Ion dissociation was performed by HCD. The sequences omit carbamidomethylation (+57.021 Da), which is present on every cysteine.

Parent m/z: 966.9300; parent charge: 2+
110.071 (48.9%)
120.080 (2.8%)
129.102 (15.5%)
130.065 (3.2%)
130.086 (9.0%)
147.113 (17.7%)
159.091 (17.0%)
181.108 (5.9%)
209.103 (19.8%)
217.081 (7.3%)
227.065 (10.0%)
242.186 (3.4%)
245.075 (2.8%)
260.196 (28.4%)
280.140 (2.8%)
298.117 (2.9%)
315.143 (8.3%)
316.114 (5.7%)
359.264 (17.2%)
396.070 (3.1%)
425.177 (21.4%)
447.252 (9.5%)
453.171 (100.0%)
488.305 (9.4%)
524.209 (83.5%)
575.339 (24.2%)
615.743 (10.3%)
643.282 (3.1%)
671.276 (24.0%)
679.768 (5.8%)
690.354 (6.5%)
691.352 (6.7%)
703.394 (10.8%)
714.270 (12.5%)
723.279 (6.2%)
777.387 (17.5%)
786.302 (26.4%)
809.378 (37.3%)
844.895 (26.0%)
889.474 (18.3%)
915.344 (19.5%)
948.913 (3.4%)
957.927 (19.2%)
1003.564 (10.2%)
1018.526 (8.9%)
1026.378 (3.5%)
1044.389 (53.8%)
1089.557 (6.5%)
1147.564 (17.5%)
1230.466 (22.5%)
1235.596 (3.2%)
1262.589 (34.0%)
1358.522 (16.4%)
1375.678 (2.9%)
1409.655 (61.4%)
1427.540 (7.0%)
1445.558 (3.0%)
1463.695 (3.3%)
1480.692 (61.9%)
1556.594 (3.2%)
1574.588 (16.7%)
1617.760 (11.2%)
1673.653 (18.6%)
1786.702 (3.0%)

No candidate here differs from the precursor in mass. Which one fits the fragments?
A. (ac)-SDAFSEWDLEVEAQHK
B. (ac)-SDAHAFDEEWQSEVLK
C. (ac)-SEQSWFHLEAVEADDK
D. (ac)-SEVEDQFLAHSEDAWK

Best fit: B
How many b and y ions match? 6 for A, 31 for B, 1 for C and 2 for D.

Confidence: 0.99
Marked peaks:
453.171,b4
524.209,b5
1480.692,y12
1409.655,y11
1044.389,b9
110.071,immonium H
809.378,y13++
1262.589,y10
260.196,y2
786.302,b7
844.895,y14++
575.339,y5
671.276,b6
1230.466,b10
425.177,a4
209.103,int(AH)
915.344,b8
957.927,prec-H2O++
1673.653,b14
889.474,y7
147.113,y1
1147.564,y9
359.264,y3
159.091,immonium W
1574.588,b13
1358.522,b11
129.102,y1-H2O
714.270,b12-H2O++
1617.760,y13
703.394,y6
615.743,b10++
227.065,b2-H2O
488.305,y4
130.086,y1-NH3
1018.526,y8
315.143,int(WQ)
217.081,a2
1427.540,b12-H2O
723.279,b12++
181.108,int(AH-CO)
679.768,b11++
316.114,b3
1026.378,b9-H2O
242.186,y2-H2O
1556.594,b13-H2O
643.282,a6
1445.558,b12
280.140,int(AHA)
245.075,b2
120.080,immonium F